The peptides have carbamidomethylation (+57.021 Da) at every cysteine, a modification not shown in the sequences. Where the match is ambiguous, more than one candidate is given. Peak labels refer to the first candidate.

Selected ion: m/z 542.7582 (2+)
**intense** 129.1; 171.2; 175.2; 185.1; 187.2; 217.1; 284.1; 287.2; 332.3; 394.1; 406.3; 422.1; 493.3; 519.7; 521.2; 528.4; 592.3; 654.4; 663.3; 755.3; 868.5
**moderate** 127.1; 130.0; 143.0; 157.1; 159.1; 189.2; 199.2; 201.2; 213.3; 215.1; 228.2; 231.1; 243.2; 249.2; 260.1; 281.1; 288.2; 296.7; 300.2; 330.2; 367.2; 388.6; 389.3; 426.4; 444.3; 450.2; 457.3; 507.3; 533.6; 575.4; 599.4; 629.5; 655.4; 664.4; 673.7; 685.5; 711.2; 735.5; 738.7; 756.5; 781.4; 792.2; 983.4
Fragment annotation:
  175.2 y1
  189.2 a2
  199.2 b2-H2O
  217.1 b2
  228.2 y2-H2O
  330.2 b3
  406.3 y3
  507.3 y4
  654.4 y5
  655.4 y5 isotope
  755.3 y6
  756.5 y6 isotope
  868.5 y7
  983.4 y8
Putative peptide: TDITFTCAR
P(correct): 0.99
PTMs: only the fixed ones | Molecular formula: C45H73N13O16S | Calculated mass: 1083.5019 Da | Precursor error: -0.0 ppm | Stretches of unproven order: C7-A8

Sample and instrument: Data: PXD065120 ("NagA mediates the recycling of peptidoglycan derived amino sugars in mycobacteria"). The origin of the sample is Mycolicibacterium smegmatis. Proteolytic enzyme: trypsin. Source instrument: Orbitrap Fusion. Expect fragment mass errors of up to 0.5 m/z.